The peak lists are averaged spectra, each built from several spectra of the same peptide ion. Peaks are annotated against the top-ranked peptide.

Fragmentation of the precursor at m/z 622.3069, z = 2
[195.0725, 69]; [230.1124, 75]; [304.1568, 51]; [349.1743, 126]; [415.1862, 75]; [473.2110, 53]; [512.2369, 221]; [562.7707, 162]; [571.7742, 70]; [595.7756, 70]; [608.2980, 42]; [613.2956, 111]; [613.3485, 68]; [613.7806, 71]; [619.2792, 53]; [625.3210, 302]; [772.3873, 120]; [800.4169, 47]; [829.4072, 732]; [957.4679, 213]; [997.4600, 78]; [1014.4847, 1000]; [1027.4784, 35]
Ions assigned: 349.1743 is y3; 512.2369 is y4; 625.3210 is y5; 772.3873 is y6; 829.4072 is y7; 957.4679 is y8; 1014.4847 is y9; 571.7742 is y10++; 230.1124 is b2; 415.1862 is b4; 619.2792 is b6; 608.2980 is y5-NH3; 304.1568 is y5-H2O++; 997.4600 is y9-NH3; 562.7707 is y10-H2O++; 613.2956 is precursor-H2O++; 613.7806 is precursor-NH3++
Sequences that fit:
#1 TQGQGFLYSSR (prob. 0.99)
Molecular formula: C54H82N16O18
Theoretical neutral mass: 1242.5993 Da
Bonds covered: 8 of 10
Residues the ladder does not order: S9-R11

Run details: The sample was sourced from Zea mays. Precursors were fragmented using CID.